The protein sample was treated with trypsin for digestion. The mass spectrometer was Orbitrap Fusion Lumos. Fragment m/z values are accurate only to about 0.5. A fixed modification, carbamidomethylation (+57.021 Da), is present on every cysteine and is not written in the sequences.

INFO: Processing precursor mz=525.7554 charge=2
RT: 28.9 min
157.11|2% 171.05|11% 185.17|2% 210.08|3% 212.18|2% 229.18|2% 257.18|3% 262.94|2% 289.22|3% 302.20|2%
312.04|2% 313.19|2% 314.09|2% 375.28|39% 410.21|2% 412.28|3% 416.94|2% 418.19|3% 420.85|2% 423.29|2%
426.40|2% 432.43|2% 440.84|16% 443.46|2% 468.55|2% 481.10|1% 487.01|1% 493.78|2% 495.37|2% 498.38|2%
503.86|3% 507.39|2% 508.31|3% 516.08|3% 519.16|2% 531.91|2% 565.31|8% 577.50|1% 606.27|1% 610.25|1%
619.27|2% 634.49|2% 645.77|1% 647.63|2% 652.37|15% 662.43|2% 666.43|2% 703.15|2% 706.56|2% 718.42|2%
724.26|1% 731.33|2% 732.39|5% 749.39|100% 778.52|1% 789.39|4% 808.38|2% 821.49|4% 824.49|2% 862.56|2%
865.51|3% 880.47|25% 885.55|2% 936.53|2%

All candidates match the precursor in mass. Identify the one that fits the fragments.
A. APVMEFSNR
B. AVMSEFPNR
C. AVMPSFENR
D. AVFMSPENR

Final answer: C, AVMPSFENR.

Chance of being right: 99%
Matched peaks: 289.22 y2 | 418.19 y3 | 565.31 y4 | 652.37 y5 | 749.39 y6 | 375.28 y6^2+ | 880.47 y7 | 440.84 y7^2+ | 171.05 b2 | 731.33 y6-H2O | 732.39 y6-NH3 | 862.56 y7-H2O